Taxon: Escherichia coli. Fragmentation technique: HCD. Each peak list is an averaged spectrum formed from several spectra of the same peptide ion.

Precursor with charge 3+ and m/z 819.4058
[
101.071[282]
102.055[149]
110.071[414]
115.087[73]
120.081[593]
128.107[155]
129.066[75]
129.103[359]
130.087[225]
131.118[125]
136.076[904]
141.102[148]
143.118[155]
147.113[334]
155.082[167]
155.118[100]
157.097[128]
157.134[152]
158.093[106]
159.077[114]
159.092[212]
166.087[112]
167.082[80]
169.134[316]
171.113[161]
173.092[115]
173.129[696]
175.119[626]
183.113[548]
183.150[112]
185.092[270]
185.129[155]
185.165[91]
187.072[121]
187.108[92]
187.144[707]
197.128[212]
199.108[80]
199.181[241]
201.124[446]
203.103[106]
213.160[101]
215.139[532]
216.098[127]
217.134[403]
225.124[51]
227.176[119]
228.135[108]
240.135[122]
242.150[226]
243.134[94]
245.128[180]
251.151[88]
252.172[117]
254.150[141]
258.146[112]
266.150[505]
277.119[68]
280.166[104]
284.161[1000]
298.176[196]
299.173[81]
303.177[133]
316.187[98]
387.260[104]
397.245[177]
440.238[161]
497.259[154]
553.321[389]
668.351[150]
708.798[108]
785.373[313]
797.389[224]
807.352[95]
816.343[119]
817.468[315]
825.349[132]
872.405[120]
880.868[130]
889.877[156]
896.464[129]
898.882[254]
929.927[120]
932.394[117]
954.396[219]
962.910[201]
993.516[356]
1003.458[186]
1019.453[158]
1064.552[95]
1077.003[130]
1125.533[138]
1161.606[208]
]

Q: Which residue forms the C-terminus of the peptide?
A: Arginine, i.e. R.

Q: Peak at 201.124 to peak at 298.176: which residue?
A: The gap equals 97.052 and corresponds to proline (P), which has a residue mass of 97.053.

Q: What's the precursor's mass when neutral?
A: The m/z less the proton mass (1.00728), all multiplied by 3, is 2455.196 Da.

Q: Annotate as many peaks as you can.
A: y1+ = 175.119, y3+ = 303.177, y4+ = 440.238, y5+ = 553.321, y6+ = 668.351, y7+ = 797.389, y8+ = 896.464, y9+ = 993.516, y9++ = 497.259, y10+ = 1064.552, y11+ = 1161.606, b2+ = 201.124, b3+ = 298.176, y1-NH3+ = 158.093, b2-H2O+ = 183.113, b3-H2O+ = 280.166, a2+ = 173.129, int. PAP = 266.150, imm E = 102.055, imm H = 110.071, imm F = 120.081

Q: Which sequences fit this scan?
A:
1. LSPFFDEMRATPAPVEDIHGAR, probability 0.99

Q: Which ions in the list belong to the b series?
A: b2 and b3.

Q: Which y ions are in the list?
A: y1, y3, y4, y5, y6, y7, y8, y9, y10 and y11.

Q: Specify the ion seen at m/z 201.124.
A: m/z 201.124 is identified as b2+, representing the first 2 residues (LS), charge 1+.